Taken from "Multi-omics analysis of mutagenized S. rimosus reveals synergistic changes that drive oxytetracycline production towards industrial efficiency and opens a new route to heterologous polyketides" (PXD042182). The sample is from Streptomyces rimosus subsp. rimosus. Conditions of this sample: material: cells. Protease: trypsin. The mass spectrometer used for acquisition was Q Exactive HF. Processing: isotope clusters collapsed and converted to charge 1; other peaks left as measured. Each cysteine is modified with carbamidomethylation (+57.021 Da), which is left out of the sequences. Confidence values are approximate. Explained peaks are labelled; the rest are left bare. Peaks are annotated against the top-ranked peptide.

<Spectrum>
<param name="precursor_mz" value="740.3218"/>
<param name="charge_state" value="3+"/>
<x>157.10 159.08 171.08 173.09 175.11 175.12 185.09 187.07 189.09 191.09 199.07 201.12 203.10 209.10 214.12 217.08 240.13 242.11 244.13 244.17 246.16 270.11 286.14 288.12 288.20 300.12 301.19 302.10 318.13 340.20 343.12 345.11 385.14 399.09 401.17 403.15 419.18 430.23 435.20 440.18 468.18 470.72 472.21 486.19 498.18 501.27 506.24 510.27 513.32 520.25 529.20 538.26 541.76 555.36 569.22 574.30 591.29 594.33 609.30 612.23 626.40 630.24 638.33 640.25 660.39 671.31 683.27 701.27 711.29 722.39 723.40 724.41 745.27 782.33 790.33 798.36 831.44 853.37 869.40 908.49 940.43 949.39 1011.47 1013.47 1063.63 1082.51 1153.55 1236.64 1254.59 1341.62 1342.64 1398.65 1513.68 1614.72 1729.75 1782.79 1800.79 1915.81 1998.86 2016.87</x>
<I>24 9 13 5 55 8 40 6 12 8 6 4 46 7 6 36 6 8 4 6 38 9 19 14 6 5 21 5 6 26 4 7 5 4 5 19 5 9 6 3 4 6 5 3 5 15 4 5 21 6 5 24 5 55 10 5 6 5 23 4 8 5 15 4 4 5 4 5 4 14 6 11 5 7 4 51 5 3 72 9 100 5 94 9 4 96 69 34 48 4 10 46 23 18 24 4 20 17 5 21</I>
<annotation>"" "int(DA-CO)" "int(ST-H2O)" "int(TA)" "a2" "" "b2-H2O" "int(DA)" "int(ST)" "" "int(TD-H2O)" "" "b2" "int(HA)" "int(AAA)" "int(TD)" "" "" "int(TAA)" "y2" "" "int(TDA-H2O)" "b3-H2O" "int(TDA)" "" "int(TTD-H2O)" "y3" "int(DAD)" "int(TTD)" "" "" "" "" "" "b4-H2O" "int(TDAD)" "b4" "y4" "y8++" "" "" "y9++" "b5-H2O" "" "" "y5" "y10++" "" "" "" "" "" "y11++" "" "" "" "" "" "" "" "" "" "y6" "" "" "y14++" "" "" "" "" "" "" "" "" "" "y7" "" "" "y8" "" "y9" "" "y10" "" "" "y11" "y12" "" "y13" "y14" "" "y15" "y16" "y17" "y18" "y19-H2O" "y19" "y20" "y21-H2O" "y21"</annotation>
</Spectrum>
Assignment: TTTDADTDGSTAAAAACHAEGPK - high
Mods: only the fixed ones
Formula: C87H139N27O39S
Precursor mass error: -0.4 ppm
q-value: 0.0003
Protein match: Copper-sensing transcriptional repressor CsoR (csoR, A0ABY3Z2Q6)
Location: 2-24
Stretches of unproven order: P22-K23